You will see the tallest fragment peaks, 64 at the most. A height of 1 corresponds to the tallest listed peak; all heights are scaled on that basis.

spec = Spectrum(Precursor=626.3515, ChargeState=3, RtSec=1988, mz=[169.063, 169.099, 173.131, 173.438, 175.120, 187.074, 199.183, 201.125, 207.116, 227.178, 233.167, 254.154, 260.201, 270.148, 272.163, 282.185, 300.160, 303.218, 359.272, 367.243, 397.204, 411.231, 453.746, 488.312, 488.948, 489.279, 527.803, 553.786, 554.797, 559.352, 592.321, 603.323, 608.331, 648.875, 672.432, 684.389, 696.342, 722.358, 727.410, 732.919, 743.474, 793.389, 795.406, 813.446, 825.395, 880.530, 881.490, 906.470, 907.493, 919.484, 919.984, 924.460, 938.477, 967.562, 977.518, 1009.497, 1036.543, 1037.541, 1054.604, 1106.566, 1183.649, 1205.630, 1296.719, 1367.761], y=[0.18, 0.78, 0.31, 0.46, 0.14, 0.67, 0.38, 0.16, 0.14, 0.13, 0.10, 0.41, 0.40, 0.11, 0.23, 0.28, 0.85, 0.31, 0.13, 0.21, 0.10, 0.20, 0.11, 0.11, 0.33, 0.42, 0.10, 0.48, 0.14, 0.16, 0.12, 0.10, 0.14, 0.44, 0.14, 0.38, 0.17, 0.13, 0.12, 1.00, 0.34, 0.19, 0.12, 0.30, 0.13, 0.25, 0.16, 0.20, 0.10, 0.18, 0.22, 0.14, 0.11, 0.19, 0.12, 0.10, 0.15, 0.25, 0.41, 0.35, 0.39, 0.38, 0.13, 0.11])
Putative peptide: EGIIPAIESSHALAEVIK
Estimated probability: 0.99
Formula: C84H141N21O27; Calculated mass: 1876.0306 Da; Precursor error: +1.1 ppm; Measured neutral mass: 1876.033 Da
Assignments:
y2 260.201
y3 359.272
y4 488.312
y5 559.352
y6 672.432
y7 743.474
y8 880.530
y9 967.562
y10 1054.604
y10^2 527.803
y11 1183.649
y11^2 592.321
y12 1296.719
y12^2 648.875
y13 1367.761
y13^2 684.389
y14^2 732.919
b2 187.074
b3 300.160
b12 1205.630
b12^2 603.323
b2-H2O 169.063
a3 272.163
int(PA) 169.099
int(II-CO) 199.183
int(II) 227.178
int(IPA) 282.185
int(PAIE) 411.231

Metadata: Taxon: Fusobacterium nucleatum subsp. nucleatum ATCC 23726. Conditions of this sample: strain: ATCC 23726. Digestion was done with trypsin. The instrument in this experiment was Orbitrap Fusion; ions were fragmented by HCD.